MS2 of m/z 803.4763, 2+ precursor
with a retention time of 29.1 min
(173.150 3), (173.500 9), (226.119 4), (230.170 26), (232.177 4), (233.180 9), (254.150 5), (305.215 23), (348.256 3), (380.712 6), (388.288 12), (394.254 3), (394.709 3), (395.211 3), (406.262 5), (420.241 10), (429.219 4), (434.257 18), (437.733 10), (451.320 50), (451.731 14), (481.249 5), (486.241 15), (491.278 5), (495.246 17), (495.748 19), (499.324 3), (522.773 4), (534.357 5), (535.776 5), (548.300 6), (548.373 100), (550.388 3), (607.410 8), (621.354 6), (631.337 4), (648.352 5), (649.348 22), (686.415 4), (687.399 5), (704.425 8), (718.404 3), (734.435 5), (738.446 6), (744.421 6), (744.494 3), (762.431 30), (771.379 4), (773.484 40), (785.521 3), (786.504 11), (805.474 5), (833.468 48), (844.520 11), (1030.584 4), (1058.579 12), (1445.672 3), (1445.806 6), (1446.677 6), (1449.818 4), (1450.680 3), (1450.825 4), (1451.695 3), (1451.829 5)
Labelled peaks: 226.12 = PQ internal | 305.22 = intact tag | 406.26 = a1 | 434.26 = b1 | 451.32 = y1 | 491.28 = b2 | 548.30 = b3 | 548.37 = y2 | 621.35 = a4 | 631.34 = b4-H2O | 649.35 = b4 | 734.44 = a5 | 744.42 = b5-H2O | 762.43 = b5 | 773.48 = y4 | 805.47 = a6 | 833.47 = b6 | 844.52 = y5 | 1030.58 = a8 | 1058.58 = b8
Peptide matches:
1. (+304.21)-EGGTLAPQPK(+304.21) (confidence 0.99)
Formula: C59[13C]14H122N14[15N]4O21
Monoisotopic mass: 1604.9383 Da
Precursor mass error: -0.2 ppm
Share of listed intensity explained: 58%
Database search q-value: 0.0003
Taxon: Rattus norvegicus
Observed mass: 1604.938 Da

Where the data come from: The sample was obtained from Rattus norvegicus. Sample conditions: material: whole brain. Proteins were digested with trypsin. These are HCD spectra acquired on Orbitrap Fusion.